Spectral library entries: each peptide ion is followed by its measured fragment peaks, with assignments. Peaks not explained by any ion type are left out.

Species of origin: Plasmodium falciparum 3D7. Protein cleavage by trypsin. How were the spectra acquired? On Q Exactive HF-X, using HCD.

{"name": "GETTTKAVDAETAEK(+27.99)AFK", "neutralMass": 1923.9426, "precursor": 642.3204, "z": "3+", "ms2": [[147.1130, 50, "y1"], [159.0771, 80, "a2"], [187.0717, 73, "b2"], [201.0877, 20, "int. AE"], [228.1353, 19, "int. K(+27.99)A"], [230.1499, 20, "int. TK"], [286.1400, 30, "int. EK(+27.99)"], [294.1811, 39, "y2"], [357.1775, 28, "int. AEK(+27.99)"], [365.2214, 28, "y3"], [414.2352, 28, "int. KAVD"], [521.3105, 38, "y4"], [650.3522, 61, "y5"], [689.3453, 23, "b7"], [721.3896, 76, "y6"], [788.4144, 25, "b8"], [822.4389, 100, "y7"], [875.4427, 17, "a9"], [903.4427, 25, "b9"], [933.4621, 17, "y8-H2O"], [951.4773, 21, "y8"], [974.4798, 19, "b10"], [1137.5392, 15, "y10"]]}
Certainty: 90%